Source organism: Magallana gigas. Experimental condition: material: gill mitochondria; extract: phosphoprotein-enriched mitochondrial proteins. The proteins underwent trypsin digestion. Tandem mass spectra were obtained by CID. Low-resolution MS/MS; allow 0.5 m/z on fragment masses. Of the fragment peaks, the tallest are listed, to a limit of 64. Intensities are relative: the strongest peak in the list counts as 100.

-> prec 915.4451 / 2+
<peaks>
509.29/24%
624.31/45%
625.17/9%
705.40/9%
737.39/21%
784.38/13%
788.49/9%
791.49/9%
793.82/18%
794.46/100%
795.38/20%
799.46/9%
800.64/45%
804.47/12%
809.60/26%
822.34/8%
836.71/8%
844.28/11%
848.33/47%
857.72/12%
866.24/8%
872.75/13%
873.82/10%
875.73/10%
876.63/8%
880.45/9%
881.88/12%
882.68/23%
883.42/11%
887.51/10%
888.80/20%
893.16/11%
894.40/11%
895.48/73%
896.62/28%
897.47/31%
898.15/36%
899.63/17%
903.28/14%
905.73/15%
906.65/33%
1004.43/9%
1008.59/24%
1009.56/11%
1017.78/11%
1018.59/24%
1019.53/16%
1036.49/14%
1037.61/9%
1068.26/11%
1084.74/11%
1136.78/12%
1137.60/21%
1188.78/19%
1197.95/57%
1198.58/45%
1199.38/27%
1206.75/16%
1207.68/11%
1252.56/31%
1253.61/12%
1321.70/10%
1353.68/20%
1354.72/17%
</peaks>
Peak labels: {"509.29": "y4", "624.31": "y5", "737.39": "y6", "794.46": "y7", "895.48": "y8", "1008.59": "y9", "1137.60": "y10", "1252.56": "y11", "1353.68": "y12", "809.60": "y14²⁺", "822.34": "b7", "1036.49": "b9", "1206.75": "b11", "1321.70": "b12", "804.47": "b7-H2O", "1018.59": "b9-H2O", "906.65": "prec-H2O²⁺", "625.17": "y5 isotope", "795.38": "y7 isotope", "896.62": "y8 isotope", "1009.56": "y9 isotope", "1019.53": "b9-H2O isotope", "1037.61": "b9 isotope", "1207.68": "b11 isotope", "1253.61": "y11 isotope", "1354.72": "y12 isotope"}
Likeliest peptide: VLTYTDELTGLDSTC[+71.0371]K 70%; else another sequence or form 30%